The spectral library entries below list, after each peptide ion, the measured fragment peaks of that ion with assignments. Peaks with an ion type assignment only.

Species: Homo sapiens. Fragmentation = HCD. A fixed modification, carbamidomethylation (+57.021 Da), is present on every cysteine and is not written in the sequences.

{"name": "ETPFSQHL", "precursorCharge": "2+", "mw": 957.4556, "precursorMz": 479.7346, "mz": [110.071, 120.081, 203.102, 213.086, 217.133, 231.097, 245.128, 269.160, 310.138, 353.153, 355.683, 356.180, 364.689, 380.190, 460.217, 484.250, 500.224, 597.276, 631.318, 728.369], "intensity": [13, 12, 20, 13, 24, 10, 11, 34, 6, 6, 6, 6, 100, 5, 7, 42, 5, 17, 44, 51], "annotation": ["Imm-H", "Imm-F", "a2", "b2-H2O", "int. PF-CO", "b2", "int. PF", "y2", "b3-H2O", "int. SQH", "y6-H2O++", "y6-NH3++", "y6++", "y3-NH3", "int. PFSQ", "y4", "int. FSQH", "int. PFSQH", "y5", "y6"]}
Estimated confidence: confident, 98%

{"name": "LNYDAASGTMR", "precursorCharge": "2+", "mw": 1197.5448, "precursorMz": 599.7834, "mz": [136.077, 175.120, 200.141, 211.109, 228.136, 250.121, 278.116, 279.100, 464.233, 489.201, 551.264, 622.302, 675.329, 693.340, 808.368, 971.433], "intensity": [17, 19, 7, 29, 61, 9, 8, 11, 17, 6, 52, 54, 6, 100, 55, 64], "annotation": ["Imm-Y", "y1", "a2", "b2-NH3", "b2", "int. NY-CO", "int. NY", "int. YD", "y4", "b4-NH3", "y5", "y6", "y7-H2O", "y7", "y8", "y9"]}
Estimated confidence: confident, 99%

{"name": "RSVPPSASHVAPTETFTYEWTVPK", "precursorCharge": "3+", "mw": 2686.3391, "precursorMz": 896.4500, "mz": [110.071, 120.081, 129.102, 136.076, 147.113, 159.091, 226.155, 244.165, 451.235, 460.240, 509.775, 545.293, 630.361, 695.382, 708.865, 750.384, 764.405, 782.415, 799.889, 874.442, 883.442, 919.475, 990.549, 1018.543, 1023.514, 1029.500, 1061.591, 1089.580, 1164.055, 1271.631, 1598.775, 1669.806], "intensity": [77, 12, 19, 11, 9, 13, 12, 73, 42, 100, 61, 55, 6, 9, 6, 6, 12, 43, 5, 13, 8, 12, 6, 16, 7, 19, 6, 26, 8, 6, 25, 12], "annotation": ["Imm-H", "Imm-F", "y1-H2O", "Imm-Y", "y1", "Imm-W", "y2-H2O", "y2", "b9-H2O++", "b9++", "b10++", "b11++", "y5", "b7", "b14++", "b15-H2O++", "b8-H2O", "b8", "y13++", "b17-H2O++", "b17++", "b9", "a10", "b10", "y8", "b19++", "a11", "b11", "b21-H2O++", "y10", "y13", "y14"]}
Estimated confidence: confident, 99%